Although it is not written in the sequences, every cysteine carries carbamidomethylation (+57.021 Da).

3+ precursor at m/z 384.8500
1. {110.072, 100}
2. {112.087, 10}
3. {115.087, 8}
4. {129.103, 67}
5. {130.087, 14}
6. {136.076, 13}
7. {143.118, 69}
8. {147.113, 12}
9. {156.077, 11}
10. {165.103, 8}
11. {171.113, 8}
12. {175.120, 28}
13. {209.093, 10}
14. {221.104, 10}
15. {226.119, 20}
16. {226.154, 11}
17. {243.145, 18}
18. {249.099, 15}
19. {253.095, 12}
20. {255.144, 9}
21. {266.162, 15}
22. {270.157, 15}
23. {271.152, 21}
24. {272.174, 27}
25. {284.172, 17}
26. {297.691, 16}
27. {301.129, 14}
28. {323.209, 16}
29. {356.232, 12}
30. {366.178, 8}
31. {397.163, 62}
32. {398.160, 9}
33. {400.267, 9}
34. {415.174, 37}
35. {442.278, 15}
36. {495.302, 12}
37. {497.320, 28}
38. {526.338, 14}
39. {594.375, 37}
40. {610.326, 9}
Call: HYNPELDHK
Match confidence: strong
Mods: none; Monoisotopic mass: 1151.5360 Da; Error: -6.8 ppm; Matched intensity: 43%; Protein: MFS phosphate transporter (NCU07375, Q7S2I7); Position in protein: 591-599; Observed mass: 1151.528 Da
Peak annotations: 110.072 = immonium H, 129.103 = y1-H2O, 397.163 = b3-H2O, 415.174 = b3, 284.172 = y2, 266.162 = y2-H2O, 130.087 = y1-NH3, 301.129 = b2, 136.076 = immonium Y, 147.113 = y1, 366.178 = int LDH

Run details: Species sampled: Neurospora crassa. Sample conditions: strain: FGSC 2489; genotype: wild type; medium: Vogel's salts, pre-grown on 2% sucrose; treatment: cellobiose; dose: 0.5%; time: 2 minute. enzyme=trypsin. Source instrument: Q Exactive.